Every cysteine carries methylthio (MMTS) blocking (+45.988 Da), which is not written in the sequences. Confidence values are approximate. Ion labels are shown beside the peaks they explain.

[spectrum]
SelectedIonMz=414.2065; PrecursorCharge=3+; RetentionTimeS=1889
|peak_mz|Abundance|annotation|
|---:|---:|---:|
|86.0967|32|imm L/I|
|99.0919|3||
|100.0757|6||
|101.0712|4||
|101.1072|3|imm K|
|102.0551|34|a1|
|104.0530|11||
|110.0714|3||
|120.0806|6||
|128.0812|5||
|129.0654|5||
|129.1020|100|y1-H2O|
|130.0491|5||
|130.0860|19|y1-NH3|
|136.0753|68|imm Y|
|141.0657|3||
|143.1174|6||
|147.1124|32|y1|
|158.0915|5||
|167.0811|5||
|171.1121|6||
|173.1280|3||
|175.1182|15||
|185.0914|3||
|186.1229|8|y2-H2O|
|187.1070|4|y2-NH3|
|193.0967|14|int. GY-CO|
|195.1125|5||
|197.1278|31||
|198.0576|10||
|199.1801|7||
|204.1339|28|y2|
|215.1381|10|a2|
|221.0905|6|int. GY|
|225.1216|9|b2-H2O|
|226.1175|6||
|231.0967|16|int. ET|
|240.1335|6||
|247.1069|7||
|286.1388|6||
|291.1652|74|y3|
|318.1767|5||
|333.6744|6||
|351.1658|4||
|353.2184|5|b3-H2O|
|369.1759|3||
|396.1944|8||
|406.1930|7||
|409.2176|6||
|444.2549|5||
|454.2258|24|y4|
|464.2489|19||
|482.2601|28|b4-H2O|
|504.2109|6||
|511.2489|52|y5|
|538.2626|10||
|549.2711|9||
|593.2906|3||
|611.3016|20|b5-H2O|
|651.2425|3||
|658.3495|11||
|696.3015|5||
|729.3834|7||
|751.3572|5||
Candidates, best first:
- ELKEETGYSGK	near certain, 99%
Mods: none
Chemical formula: C53H85N13O21
Calculated mass: 1239.5983 Da
Share of listed intensity explained: 67%
Backbone bonds with an ion: 5 of 10
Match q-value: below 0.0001
Measured neutral mass: 1239.598 Da

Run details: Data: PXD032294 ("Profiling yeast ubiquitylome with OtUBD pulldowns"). This sample is of Saccharomyces cerevisiae origin. Conditions of this sample: material: whole cell lysate, affinity pulldown eluate; medium: YPD; time: mid-exponential phase. The proteins had been digested by trypsin. Mass spectrometer: Q Exactive.